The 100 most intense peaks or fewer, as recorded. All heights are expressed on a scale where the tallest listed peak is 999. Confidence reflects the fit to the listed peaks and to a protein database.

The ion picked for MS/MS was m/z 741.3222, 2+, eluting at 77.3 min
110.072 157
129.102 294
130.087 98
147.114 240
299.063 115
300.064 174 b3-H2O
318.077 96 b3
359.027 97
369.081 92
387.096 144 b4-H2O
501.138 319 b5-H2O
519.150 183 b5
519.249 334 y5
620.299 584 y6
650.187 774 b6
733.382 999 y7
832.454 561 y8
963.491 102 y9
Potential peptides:
- C[+39.9949]SSSNMVLTGSAER [about even, 40%]

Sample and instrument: Protease for the digest: trypsin. Mass spectrometer: Q Exactive Plus.